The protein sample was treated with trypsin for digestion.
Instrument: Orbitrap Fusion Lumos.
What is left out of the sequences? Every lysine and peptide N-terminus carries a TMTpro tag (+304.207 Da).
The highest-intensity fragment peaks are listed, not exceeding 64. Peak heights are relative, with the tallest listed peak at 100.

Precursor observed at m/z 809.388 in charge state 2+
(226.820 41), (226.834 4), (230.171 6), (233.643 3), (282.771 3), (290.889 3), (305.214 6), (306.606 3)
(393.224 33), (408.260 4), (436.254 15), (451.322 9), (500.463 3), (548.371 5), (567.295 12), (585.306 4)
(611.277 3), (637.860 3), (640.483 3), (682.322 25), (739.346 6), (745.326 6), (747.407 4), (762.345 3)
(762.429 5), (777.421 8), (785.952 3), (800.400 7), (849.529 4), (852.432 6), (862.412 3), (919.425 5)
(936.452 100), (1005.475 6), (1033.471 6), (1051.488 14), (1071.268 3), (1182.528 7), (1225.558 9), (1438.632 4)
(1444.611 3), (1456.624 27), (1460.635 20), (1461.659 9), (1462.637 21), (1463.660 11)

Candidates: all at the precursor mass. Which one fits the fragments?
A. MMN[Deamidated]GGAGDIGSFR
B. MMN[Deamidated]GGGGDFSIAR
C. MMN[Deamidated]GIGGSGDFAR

Option C.

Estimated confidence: 99%
Ion assignments:
tag ion	305.214
y3	393.224
a1	408.260
b1	436.254
b2	567.295
b3	682.322
b4	739.346
b5	852.432
y9-NH3	862.412
y10-NH3	919.425
y10	936.452
y11-H2O	1033.471
y11	1051.488
y12	1182.528
b10	1225.558